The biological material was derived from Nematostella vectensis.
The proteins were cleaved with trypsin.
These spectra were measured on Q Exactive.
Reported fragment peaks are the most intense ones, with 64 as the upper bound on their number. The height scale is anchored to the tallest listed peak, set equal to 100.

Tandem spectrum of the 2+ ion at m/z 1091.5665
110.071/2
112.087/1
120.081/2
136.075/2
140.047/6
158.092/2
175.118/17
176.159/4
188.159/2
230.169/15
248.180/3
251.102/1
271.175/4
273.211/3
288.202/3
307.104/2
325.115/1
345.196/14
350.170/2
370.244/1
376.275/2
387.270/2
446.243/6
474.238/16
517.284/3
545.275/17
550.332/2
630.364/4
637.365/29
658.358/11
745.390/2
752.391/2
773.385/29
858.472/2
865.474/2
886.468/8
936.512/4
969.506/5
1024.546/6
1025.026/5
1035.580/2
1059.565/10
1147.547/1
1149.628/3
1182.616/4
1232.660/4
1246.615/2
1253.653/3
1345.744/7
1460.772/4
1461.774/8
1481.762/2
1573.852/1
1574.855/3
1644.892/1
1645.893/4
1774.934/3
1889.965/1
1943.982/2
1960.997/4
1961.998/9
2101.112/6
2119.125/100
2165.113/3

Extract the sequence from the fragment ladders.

Given a precursor m/z of 1091.5665 and a charge of 2+, the neutral mass equals 2181.118 Da.

y series from the C-terminal end, starting value H2O + H+ (19.018):
y1 175.118: +156.100 = R
y2 288.202: +113.084 = L/I
y3 387.270: +99.068 = V
y4 550.332: +163.062 = Y
y5 637.365: +87.033 = S
y6 752.391: +115.026 = D
y7 865.474: +113.083 = L/I
y8 936.512: +71.038 = A
y9 1035.580: +99.068 = V
y10 1149.628: +114.048 = N
What is left from the last y ion to MH+: 1032.50 = residues not identified by this step

Reading the b ions from the N-terminus, with a proton (1.007) as the start:
b1 345.196: +344.189 = D with the terminal +229.16
b2 474.238: +129.042 = E
b3 545.275: +71.037 = A
b4 658.358: +113.083 = L/I
b5 773.385: +115.027 = D
b6 886.468: +113.083 = L/I
b8 1147.547: +261.079 = a gap that fits C(+57.02) + T, or M(+15.99) + N (order open)
b9 1246.615: +99.068 = V

Between the cleavages of b 886.468 and y 1149.628, by the precursor mass: 147.04 = M(+15.99)

We match the spectrum to (tmt)-DEAIDLM(ox)NVALDSYVIR, calculated mass 2181.119 Da. These steps cannot tell L from I.

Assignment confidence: confident, 99%
Peak assignments: 112.087 -> Imm-R-NH3, 136.075 -> Imm-Y, 158.092 -> y(1)-NH3, 175.118 -> y(1), 230.169 -> cleaved tag, 251.102 -> internal-SY, 271.175 -> y(2)-NH3, 288.202 -> y(2), 345.196 -> b(1), 350.170 -> internal-SYV, 370.244 -> y(3)-NH3, 387.270 -> y(3), 446.243 -> a(2), 474.238 -> b(2), 517.284 -> a(3), 545.275 -> b(3), 550.332 -> y(4), 630.364 -> a(4), 637.365 -> y(5), 658.358 -> b(4), 745.390 -> a(5), 752.391 -> y(6), 773.385 -> b(5), 858.472 -> a(6), 865.474 -> y(7), 886.468 -> b(6), 936.512 -> y(8), 969.506 -> b(7)-CH4SO, 1035.580 -> y(9), 1059.565 -> p-CH4SO++, 1147.547 -> b(8), 1149.628 -> y(10), 1182.616 -> b(9)-CH4SO, 1232.660 -> y(11)-CH4SO, 1246.615 -> b(9), 1253.653 -> b(10)-CH4SO, 1345.744 -> y(12)-CH4SO, 1460.772 -> y(13)-CH4SO, 1481.762 -> b(12)-CH4SO, 1573.852 -> y(14)-CH4SO, 1644.892 -> y(15)-CH4SO